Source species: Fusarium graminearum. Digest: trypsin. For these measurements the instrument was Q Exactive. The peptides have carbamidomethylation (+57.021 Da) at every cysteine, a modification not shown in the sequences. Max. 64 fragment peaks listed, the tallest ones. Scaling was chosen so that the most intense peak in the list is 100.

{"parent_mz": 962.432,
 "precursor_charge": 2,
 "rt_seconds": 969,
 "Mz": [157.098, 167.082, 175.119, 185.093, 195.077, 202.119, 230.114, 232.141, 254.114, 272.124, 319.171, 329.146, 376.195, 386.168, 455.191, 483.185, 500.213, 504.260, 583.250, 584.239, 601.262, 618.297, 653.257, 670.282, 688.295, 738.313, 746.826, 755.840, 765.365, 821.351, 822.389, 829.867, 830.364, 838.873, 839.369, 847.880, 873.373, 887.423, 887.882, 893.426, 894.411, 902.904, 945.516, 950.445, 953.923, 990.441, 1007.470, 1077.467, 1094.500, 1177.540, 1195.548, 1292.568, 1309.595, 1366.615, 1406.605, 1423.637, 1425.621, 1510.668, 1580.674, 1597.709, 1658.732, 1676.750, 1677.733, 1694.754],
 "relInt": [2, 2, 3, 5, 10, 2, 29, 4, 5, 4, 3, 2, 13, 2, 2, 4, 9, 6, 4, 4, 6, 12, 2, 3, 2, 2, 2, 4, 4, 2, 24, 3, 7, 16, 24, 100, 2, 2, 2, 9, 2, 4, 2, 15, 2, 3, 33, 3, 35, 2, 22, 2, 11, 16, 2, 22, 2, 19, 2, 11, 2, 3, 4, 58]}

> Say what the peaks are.
ion	m/z
int. PS-CO	157.098
int. PS-H2O	167.082
y1	175.119
int. PS	185.093
a2	202.119
b2	230.114
y2	232.141
int. PSS-H2O	254.114
int. PSS	272.124
y3	319.171
int. PSSG	329.146
y4	376.195
int. PSSGG	386.168
int. PSSGGN	500.213
y6	618.297
y17-H2O(2+)	746.826
y17(2+)	755.840
y7	765.365
y8	822.389
b9	830.364
y19-H2O(2+)	838.873
y19-NH3(2+)	839.369
y19(2+)	847.880
y9	893.426
y20-H2O(2+)	902.904
y10	950.445
prec-NH3(2+)	953.923
y11-NH3	990.441
y11	1007.470
y12-NH3	1077.467
y12	1094.500
y13-H2O	1177.540
y13	1195.548
y14-NH3	1292.568
y14	1309.595
y15	1366.615
y16-NH3	1406.605
y16	1423.637
y17	1510.668
y18-NH3	1580.674
y18	1597.709
y19-H2O	1676.750
y19-NH3	1677.733
y19	1694.754

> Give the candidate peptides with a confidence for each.
TQPSSGGNTSGGAGFNQGSGR [99%]

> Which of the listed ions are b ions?
b2 and b9.

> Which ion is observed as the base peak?
m/z 847.880 = y19(2+); the last 19 residues (PSSGGNTSGGAGFNQGSGR), charge 2+.

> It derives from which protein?
UDP-galactose transporter homolog 1 (FUG_LOCUS245008, A0A4E9DVK1, Gibberella zeae), residues 360 to 380 (other genes whose proteins hold it: 1).